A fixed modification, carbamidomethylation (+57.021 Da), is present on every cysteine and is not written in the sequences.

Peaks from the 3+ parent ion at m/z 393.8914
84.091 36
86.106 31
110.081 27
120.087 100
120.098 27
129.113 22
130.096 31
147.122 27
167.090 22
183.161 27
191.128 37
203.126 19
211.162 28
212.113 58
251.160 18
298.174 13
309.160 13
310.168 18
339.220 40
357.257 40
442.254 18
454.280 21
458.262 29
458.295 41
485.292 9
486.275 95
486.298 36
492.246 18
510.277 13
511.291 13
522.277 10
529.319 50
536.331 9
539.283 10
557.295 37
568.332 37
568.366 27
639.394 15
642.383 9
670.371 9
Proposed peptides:
1. RVTEALEAYK (0.90)
Calculated mass: 1178.6295 Da | Precursor error: +19.3 ppm | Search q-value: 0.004 | Species: Helicobacter pylori | Residues the ladder does not order: R1-E4, E7-A8, Y9-K10
Peak labels: 486.275 -> b4, 339.220 -> b3-18, 557.295 -> b5, 129.113 -> a1, 310.168 -> y2, 492.246 -> y4-18, 539.283 -> b5-18, 670.371 -> b6

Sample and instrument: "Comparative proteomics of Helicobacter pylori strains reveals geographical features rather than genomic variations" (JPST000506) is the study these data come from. Digest: trypsin.